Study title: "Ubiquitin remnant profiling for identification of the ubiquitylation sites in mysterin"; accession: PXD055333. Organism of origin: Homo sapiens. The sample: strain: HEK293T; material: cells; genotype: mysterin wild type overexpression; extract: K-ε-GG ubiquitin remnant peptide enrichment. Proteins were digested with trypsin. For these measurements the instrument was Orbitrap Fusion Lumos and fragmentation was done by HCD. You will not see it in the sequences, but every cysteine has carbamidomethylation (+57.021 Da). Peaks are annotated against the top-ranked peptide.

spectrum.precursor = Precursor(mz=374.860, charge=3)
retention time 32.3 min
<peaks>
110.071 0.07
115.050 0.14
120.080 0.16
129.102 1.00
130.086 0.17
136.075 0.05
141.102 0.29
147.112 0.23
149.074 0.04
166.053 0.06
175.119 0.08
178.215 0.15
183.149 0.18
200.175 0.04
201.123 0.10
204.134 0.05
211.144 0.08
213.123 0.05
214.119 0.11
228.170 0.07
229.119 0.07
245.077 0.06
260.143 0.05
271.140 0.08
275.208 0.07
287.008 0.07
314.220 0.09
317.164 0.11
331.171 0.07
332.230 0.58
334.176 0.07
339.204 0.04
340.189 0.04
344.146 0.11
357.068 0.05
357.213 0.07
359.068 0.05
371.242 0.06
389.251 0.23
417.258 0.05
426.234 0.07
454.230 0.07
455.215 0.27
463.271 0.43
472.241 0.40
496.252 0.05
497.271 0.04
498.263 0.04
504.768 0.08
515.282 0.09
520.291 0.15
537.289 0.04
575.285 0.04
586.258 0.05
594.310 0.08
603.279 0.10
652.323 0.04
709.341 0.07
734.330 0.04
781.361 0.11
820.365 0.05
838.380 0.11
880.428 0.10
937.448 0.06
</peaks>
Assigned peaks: y1 at 147.11, y2 at 389.25, y3 at 520.29, b2 at 228.17, b3 at 357.21, b4 at 472.24, b5 at 603.28, y1-H2O at 129.10, y1-NH3 at 130.09, y2-H2O at 371.24, b2-NH3 at 211.14, b3-H2O at 339.20, b3-NH3 at 340.19, b4-H2O at 454.23, b4-NH3 at 455.22, b5-NH3 at 586.26, a2 at 200.18, a5 at 575.29, int. VED at 344.15
Likeliest peptide: KVEDMMK[GG]K - high
Chemical formula: C46H83N13O15S2 | Explained intensity: 42% | Backbone bonds with an ion: 6 of 7 | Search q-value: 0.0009 | Source protein: Elongation factor 2 (EEF2, P13639) | Protein's organism: Homo sapiens | Residues the ladder does not order: K1-V2